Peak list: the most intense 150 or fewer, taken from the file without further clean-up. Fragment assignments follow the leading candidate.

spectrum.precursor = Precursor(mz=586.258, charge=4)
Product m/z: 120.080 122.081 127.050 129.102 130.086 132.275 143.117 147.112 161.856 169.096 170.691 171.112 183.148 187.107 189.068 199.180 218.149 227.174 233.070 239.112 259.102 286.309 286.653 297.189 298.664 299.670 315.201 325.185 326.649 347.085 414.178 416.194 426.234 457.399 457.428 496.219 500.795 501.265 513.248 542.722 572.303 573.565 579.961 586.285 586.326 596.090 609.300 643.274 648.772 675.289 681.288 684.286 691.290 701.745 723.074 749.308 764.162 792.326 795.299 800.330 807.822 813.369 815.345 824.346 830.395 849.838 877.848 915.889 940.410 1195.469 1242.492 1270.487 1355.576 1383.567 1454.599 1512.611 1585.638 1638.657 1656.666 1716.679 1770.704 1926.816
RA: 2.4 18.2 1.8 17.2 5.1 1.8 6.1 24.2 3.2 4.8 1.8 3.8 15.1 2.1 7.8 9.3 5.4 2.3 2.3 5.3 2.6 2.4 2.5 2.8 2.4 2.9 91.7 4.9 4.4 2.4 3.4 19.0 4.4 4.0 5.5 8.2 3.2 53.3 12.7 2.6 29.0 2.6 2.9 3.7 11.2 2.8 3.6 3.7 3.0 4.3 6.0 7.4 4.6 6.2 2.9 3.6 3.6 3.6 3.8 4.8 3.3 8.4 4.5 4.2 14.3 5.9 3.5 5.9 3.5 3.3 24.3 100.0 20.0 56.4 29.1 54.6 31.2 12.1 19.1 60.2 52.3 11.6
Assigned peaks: 129.102 y1-H2O, 130.086 y1-NH3, 143.117 int GI-CO, 147.112 y1, 169.096 int PA, 171.112 int GI, 189.068 b2, 218.149 y2, 259.102 int SGN, 286.653 y6++, 297.189 y3-H2O, 315.201 y3, 325.185 int INP, 416.194 b4, 426.234 y4-H2O, 496.219 b5-NH3, 501.265 y5, 513.248 b5, 572.303 y6, 609.300 b6-NH3, 648.772 y13++, 675.289 y14-H2O++, 684.286 y14++, 813.369 y9-NH3, 830.395 y9, 849.838 y17-H2O++, 1242.492 a12, 1270.487 b12, 1355.576 a13, 1383.567 b13, 1454.599 y15, 1512.611 b14, 1585.638 y16, 1638.657 b16-H2O, 1656.666 b16, 1716.679 y17, 1770.704 b17, 1926.816 y19
Peptide: MGINPIMMSAGELESGNAGEPAK + a calcium ion in place of two protons (+37.947 Da) (site open)
Probability: 0.90
Precursor neutral mass: 2341.003 Da

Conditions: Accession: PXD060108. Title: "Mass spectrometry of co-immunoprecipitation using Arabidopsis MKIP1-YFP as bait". The sample was sourced from Arabidopsis thaliana. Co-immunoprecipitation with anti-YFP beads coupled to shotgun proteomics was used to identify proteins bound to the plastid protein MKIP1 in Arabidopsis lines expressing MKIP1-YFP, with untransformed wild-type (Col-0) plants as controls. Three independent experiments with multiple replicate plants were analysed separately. Sample details: strain: Col-0; extract: anti-YFP co-immunoprecipitate. The digestion used trypsin. The instrument used was Q Exactive. Fragments with a clear isotope pattern were recalculated as singly charged ions.